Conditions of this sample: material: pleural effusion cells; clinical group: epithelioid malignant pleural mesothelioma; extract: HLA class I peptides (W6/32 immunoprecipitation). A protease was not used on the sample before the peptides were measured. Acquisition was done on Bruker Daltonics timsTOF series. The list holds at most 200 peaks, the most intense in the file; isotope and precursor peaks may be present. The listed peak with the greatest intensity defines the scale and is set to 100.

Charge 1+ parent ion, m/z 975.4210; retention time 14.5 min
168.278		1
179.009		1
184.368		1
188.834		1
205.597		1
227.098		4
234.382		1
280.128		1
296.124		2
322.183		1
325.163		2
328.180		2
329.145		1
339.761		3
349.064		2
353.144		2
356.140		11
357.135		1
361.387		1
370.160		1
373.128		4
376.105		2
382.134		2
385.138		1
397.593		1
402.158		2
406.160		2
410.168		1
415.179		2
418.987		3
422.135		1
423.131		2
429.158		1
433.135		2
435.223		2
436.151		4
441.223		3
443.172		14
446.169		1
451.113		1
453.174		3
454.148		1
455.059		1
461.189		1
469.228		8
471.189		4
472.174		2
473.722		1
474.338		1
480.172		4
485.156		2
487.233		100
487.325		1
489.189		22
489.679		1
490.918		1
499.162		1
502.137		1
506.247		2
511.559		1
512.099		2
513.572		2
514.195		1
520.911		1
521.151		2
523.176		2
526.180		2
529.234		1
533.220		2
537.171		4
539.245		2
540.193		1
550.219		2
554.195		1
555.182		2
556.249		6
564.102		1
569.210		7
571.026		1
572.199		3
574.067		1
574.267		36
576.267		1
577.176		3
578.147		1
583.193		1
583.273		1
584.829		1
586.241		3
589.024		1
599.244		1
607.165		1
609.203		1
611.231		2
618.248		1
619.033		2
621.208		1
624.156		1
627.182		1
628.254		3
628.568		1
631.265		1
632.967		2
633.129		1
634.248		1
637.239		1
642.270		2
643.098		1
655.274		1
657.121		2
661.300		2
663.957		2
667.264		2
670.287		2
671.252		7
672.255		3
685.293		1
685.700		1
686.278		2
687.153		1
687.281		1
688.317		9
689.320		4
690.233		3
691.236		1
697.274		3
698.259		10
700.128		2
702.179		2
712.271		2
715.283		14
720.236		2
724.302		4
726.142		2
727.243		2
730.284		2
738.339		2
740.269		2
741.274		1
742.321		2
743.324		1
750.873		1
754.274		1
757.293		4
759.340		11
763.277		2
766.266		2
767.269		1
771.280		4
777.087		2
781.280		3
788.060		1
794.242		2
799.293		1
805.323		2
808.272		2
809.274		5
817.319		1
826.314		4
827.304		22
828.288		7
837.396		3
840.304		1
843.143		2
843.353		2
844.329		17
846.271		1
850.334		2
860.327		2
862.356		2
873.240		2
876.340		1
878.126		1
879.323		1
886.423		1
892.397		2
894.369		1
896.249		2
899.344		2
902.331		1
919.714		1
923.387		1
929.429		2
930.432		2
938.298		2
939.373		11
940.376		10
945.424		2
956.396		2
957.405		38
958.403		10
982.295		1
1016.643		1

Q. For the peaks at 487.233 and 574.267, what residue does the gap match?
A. Delta = 87.034; match: serine (S) (residue mass 87.032).

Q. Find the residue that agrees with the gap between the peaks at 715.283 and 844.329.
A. The match is glutamate (E): gap 129.046, residue mass 129.043.

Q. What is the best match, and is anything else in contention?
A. SEANSPEEL (confidence 99%)

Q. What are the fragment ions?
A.
| m/z | ion |
|---|---|
| 227.098 | internal PE |
| 356.140 | internal PEE |
| 402.158 | b4 |
| 443.172 | internal SPEE |
| 461.189 | a5 |
| 469.228 | y4-H2O |
| 487.233 | y4 |
| 489.189 | b5 |
| 569.210 | b6-NH3 |
| 574.267 | y5 |
| 586.241 | b6 |
| 687.281 | a7 |
| 697.274 | b7-H2O |
| 698.259 | b7-NH3 |
| 715.283 | b7 |
| 742.321 | y7-NH3 |
| 743.324 | y7-NH3 iso1 |
| 759.340 | y7 |
| 826.314 | b8-H2O |
| 827.304 | b8-NH3 |
| 844.329 | b8 |
| 957.405 | prec-H2O |
| 958.403 | prec-H2O iso1 |

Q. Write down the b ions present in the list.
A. b4, b5, b6, b7 and b8.